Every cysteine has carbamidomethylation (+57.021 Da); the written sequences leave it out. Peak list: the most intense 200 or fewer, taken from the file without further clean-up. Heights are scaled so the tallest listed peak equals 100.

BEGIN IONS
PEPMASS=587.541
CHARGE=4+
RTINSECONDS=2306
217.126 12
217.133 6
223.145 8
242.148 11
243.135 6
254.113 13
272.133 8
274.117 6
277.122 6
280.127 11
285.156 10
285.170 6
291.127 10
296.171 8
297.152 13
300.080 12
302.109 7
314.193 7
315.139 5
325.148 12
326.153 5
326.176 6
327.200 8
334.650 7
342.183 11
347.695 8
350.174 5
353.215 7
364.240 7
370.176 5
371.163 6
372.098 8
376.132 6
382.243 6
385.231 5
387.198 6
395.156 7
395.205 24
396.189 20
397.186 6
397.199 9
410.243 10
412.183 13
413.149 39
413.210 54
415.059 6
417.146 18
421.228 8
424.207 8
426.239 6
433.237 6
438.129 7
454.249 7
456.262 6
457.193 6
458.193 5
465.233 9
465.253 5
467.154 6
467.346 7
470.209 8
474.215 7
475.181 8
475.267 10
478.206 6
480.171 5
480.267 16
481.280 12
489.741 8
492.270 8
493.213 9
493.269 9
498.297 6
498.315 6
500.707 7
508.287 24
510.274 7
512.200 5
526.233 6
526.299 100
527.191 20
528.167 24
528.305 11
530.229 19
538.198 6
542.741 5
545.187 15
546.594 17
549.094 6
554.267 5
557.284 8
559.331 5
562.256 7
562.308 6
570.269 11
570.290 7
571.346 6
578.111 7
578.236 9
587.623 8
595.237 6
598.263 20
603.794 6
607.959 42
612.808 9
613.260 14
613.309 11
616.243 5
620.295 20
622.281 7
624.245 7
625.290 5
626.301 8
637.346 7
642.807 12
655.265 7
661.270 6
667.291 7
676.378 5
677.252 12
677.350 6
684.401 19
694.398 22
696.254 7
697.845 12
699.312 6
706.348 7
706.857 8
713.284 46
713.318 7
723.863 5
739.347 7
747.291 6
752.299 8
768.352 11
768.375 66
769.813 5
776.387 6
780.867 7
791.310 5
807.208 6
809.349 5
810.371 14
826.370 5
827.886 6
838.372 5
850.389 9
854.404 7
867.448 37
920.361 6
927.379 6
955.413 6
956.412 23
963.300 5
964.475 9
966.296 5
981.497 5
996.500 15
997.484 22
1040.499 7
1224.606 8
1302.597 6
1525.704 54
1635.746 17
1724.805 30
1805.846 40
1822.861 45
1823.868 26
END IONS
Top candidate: QAAAALPAQDWDIEVFEAHHK
ID confidence: 0.99
Also possible: -
Formula: C106H155N29O32
Backbone bonds with an ion: 12 of 20
Protein: 4-hydroxy-tetrahydrodipicolinate reductase (dapB, Q9A2L1)
Residues: 126-146
Neutral mass: 2346.135 Da
Peak labels: b3-NH3 at 254.113 | int. AAAA at 285.156 | b4-NH3 at 325.148 | b4-NH3 M+1 at 326.153 | b4 at 342.183 | b5-H2O at 395.205 | b5-NH3 at 396.189 | int. LPAQ at 410.243 | int. PAQD at 412.183 | b5 at 413.210 | y3 at 421.228 | y8-H2O++ at 489.741 | y4 at 492.270 | b6-H2O at 508.287 | b6 at 526.299 | int. DWDI at 530.229 | int. PAQDW at 598.263 | y10-H2O++ at 603.794 | y15+++ at 607.959 | y10++ at 612.808 | y10++ M+1 at 613.309 | b8-H2O at 676.378 | b8-NH3 at 677.350 | b8 at 694.398 | y6 at 768.375 | y14-NH3++ at 854.404 | y7 at 867.448 | y8 at 996.500 | y10 at 1224.606 | y12 at 1525.704 | y13-H2O at 1635.746 | y14 at 1724.805

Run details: The specimen is from Caulobacter vibrioides NA1000. The peptides come from proteins digested with trypsin. Instrument = timsTOF Pro.